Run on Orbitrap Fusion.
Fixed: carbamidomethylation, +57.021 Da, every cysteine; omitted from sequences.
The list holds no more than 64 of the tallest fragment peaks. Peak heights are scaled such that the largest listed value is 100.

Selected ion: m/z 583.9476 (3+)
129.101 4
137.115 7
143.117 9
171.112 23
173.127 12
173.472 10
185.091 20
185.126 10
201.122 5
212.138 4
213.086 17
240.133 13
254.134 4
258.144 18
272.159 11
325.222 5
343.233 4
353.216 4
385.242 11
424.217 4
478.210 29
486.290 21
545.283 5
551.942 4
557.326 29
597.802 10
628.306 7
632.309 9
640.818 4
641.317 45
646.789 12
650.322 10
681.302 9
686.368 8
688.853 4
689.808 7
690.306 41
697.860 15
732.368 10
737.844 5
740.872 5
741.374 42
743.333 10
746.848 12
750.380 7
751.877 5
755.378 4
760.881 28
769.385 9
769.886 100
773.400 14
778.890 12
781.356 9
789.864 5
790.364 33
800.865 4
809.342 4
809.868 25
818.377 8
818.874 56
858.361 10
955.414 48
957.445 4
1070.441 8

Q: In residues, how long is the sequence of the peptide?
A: It has 16 residues.

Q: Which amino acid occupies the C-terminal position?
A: That is arginine (R).

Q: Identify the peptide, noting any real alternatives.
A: LGSLSAR[Label:13C(6)15N(4)]S[Phospho]DSEATISR[Label:13C(6)15N(4)]
Estimated probability: 0.85
Close rivals: LGSLSAR[Label:13C(6)15N(4)]SDS[Phospho]EATISR[Label:13C(6)15N(4)] (0.15)
The doubt is over which residue is modified.

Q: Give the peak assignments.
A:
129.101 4 ?
137.115 7 ?
143.117 9 a2
171.112 23 b2
173.127 12 internal-SL-CO
173.472 10 ?
185.091 20 ?
185.126 10 y1
201.122 5 internal-SL
212.138 4 ?
213.086 17 ?
240.133 13 b3-H2O
254.134 4 ?
258.144 18 b3
272.159 11 y2
325.222 5 ?
343.233 4 ?
353.216 4 b4-H2O
385.242 11 y3
424.217 4 ?
478.210 29 ?
486.290 21 y4
545.283 5 ?
551.942 4 ?
557.326 29 y5
597.802 10 y11-H3PO4 2+
628.306 7 ?
632.309 9 ?
640.818 4 ?
641.317 45 y12-H3PO4 2+
646.789 12 y11 2+
650.322 10 ?
681.302 9 y12-H2O 2+
686.368 8 y6
688.853 4 ?
689.808 7 ?
690.306 41 y12 2+
697.860 15 y13-H3PO4 2+
732.368 10 ?
737.844 5 y13-H2O 2+
740.872 5 ?
741.374 42 y14-H3PO4 2+
743.333 10 ?
746.848 12 y13 2+
750.380 7 ?
751.877 5 ?
755.378 4 ?
760.881 28 ?
769.385 9 ?
769.886 100 y15-H3PO4 2+
773.400 14 y7
778.890 12 ?
781.356 9 y14-H2O 2+
789.864 5 ?
790.364 33 y14 2+
800.865 4 ?
809.342 4 ?
809.868 25 y15-H2O 2+
818.377 8 ?
818.874 56 y15 2+
858.361 10 ?
955.414 48 ?
957.445 4 y9-H3PO4
1070.441 8 ?

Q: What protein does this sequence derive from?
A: Centrosomal protein of 170 kDa (CEP170, Q5SW79), residues 1158 to 1173.

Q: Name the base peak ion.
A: You are looking at y15-H3PO4 2+ at m/z 769.886, which corresponds to the last 15 residues (GSLSARSDSEATISR), charge 2+ after loss of phosphoric acid.

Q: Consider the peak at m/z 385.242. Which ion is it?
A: m/z 385.242 is due to y3, that is, the last 3 residues (ISR), charge 1+.

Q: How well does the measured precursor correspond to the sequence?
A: With a calculated m/z of 583.9476, the error comes to 0.0 ppm.